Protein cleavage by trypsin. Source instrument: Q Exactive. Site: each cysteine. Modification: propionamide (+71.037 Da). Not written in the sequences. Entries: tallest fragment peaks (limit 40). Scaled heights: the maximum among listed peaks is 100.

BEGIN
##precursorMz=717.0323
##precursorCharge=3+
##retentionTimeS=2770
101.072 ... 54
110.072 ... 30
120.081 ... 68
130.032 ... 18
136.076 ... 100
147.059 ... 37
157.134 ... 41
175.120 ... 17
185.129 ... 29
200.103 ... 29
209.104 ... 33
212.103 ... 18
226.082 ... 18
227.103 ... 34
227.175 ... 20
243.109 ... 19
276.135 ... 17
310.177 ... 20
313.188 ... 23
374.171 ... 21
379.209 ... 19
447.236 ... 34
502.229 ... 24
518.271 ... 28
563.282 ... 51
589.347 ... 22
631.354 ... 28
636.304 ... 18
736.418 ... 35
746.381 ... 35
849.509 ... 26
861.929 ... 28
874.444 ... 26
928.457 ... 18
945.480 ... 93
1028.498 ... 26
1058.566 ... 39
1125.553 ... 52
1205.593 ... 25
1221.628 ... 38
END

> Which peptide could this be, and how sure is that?
IAQNPEFQYIAQDIAHYK
Posterior probability: 99%
Could also be: n/a

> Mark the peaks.
Imm-Q 101.072
Imm-H 110.072
Imm-F 120.081
Imm-Y 136.076
a2 157.134
b2 185.129
AQ internal 200.103
AH internal 209.104
NP internal 212.103
PE internal 227.103
QN internal 243.109
FQ internal 276.135
y2 310.177
b3 313.188
PEF internal 374.171
y3 447.236
PEFQ internal 502.229
y4 518.271
y5 631.354
b6-NH3 636.304
y6 746.381
y14++ 861.929
y7 874.444
b8 928.457
y8 945.480
y9 1058.566
y10 1221.628

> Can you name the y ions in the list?
y2, y3, y4, y5, y6, y7, y8, y9, y10 and y14.

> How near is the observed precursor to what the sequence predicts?
m/z calculated: 717.0286. Resulting error: +5.1 ppm.

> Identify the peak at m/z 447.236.
At m/z 447.236 the ion is y3, which denotes the last 3 residues (HYK), charge 1+.